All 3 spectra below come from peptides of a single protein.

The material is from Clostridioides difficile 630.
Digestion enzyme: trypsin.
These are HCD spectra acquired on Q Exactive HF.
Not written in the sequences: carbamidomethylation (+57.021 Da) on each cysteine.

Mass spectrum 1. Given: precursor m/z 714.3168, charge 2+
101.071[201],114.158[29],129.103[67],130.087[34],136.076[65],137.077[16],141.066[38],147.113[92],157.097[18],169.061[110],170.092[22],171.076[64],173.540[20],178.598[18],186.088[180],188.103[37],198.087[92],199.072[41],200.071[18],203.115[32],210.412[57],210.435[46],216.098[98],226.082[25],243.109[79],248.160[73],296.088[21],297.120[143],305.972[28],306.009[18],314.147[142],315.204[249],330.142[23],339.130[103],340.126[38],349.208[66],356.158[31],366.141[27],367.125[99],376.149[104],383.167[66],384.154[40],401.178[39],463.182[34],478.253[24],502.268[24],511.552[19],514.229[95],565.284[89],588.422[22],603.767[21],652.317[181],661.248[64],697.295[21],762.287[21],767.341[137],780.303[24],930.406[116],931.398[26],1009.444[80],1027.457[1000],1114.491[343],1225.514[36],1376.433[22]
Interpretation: ANQSPYDSSETTK (prob. 0.99)
Interpreted peaks:
| m/z | ion |
|---|---|
| 101.07 | imm. Q |
| 129.10 | y1-H2O |
| 130.09 | y1-NH3 |
| 136.08 | imm. Y |
| 137.08 | imm. Y isotope |
| 147.11 | y1 |
| 169.06 | b2-NH3 |
| 186.09 | b2 |
| 188.10 | internal QS-CO |
| 198.09 | internal QS-H2O |
| 216.10 | internal QS |
| 243.11 | internal NQ |
| 248.16 | y2 |
| 297.12 | b3-NH3 |
| 314.15 | b3 |
| 330.14 | internal NQS |
| 349.21 | y3 |
| 376.15 | internal PYD |
| 383.17 | b4-H2O |
| 384.15 | b4-NH3 |
| 401.18 | b4 |
| 463.18 | internal SPYD |
| 478.25 | y4 |
| 514.23 | y9 2+ |
| 565.28 | y5 |
| 652.32 | y6 |
| 767.34 | y7 |
| 930.41 | y8 |
| 1009.44 | y9-H2O |
| 1027.46 | y9 |
| 1114.49 | y10 |
| 1225.51 | y11-NH3 |

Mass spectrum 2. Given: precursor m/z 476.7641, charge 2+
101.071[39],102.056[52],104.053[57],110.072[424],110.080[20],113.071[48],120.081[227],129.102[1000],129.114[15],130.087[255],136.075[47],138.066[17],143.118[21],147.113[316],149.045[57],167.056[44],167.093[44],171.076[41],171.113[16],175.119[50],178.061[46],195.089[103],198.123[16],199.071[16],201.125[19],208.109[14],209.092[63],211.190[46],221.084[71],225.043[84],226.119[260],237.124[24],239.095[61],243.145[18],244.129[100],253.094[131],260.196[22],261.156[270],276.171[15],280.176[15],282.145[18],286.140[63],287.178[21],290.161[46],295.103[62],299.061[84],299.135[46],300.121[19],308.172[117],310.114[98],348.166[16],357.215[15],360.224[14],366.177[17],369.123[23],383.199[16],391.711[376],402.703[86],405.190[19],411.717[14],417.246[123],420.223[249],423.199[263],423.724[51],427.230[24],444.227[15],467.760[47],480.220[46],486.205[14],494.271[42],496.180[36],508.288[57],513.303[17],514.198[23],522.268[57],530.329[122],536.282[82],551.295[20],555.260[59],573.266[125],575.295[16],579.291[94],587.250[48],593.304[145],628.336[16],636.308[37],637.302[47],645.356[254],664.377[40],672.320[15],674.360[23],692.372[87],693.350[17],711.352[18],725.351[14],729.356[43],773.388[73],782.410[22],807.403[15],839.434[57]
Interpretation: LGHDIGVNK (prob. 0.99)
Interpreted peaks:
| m/z | ion |
|---|---|
| 110.07 | imm. H |
| 129.10 | y1-H2O |
| 130.09 | y1-NH3 |
| 143.12 | a2 |
| 147.11 | y1 |
| 167.09 | internal GH-CO |
| 171.11 | b2 |
| 195.09 | internal GH |
| 243.15 | y2-H2O |
| 244.13 | y2-NH3 |
| 253.09 | internal HD |
| 261.16 | y2 |
| 280.18 | a3 |
| 286.14 | internal DIG |
| 290.16 | b3-H2O |
| 308.17 | b3 |
| 310.11 | internal GHD |
| 360.22 | y3 |
| 366.18 | internal HDI |
| 383.20 | y7-NH3 2+ |
| 391.71 | y7 2+ |
| 405.19 | b4-H2O |
| 417.25 | y4 |
| 420.22 | y8 2+ |
| 423.20 | b4 |
| 467.76 | precursor-H2O 2+ |
| 508.29 | a5 |
| 513.30 | y5-NH3 |
| 530.33 | y5 |
| 536.28 | b5 |
| 575.30 | b6-H2O |
| 593.30 | b6 |
| 628.34 | y6-NH3 |
| 645.36 | y6 |
| 664.38 | a7 |
| 674.36 | b7-H2O |
| 692.37 | b7 |
| 782.41 | y7 |
| 839.43 | y8 |

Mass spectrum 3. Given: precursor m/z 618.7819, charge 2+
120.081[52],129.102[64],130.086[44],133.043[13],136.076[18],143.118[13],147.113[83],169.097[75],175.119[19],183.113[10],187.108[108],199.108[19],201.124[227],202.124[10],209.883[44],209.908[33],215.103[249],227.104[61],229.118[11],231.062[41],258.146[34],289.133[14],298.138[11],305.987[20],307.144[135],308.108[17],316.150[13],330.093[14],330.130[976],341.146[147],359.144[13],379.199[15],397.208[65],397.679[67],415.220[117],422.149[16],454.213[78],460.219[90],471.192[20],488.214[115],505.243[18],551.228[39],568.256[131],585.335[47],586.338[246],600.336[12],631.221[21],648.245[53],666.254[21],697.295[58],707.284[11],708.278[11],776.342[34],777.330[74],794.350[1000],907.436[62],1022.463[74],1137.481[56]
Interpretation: VDDIPENFCK (prob. 0.99)
Interpreted peaks:
| m/z | ion |
|---|---|
| 120.08 | imm. F |
| 129.10 | y1-H2O |
| 130.09 | y1-NH3 |
| 133.04 | imm. C(cam) |
| 147.11 | y1 |
| 187.11 | a2 |
| 199.11 | internal PE-CO |
| 201.12 | internal DI-CO |
| 215.10 | b2 |
| 227.10 | internal PE |
| 229.12 | internal DI |
| 231.06 | internal DD |
| 289.13 | y2-H2O |
| 307.14 | y2 |
| 308.11 | internal FC |
| 330.13 | b3 |
| 341.15 | internal PEN |
| 397.68 | y6 2+ |
| 422.15 | internal NFC |
| 454.21 | y3 |
| 488.21 | internal PENF |
| 551.23 | y4-NH3 |
| 568.26 | y4 |
| 648.25 | internal PENFC |
| 697.30 | y5 |
| 776.34 | y6-H2O |
| 777.33 | y6-NH3 |
| 794.35 | y6 |
| 907.44 | y7 |
| 1022.46 | y8 |
| 1137.48 | y9 |

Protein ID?
Bifunctional carbon monoxide dehydrogenase/acetyl-CoA synthase, accessory protein (CD630_07170, Q189R3).

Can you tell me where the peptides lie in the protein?
VDDIPENFCK (87-96), LGHDIGVNK (181-189), ANQSPYDSSETTK (231-243).

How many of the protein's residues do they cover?
The protein has 259 residues and they cover 32 of them (12%).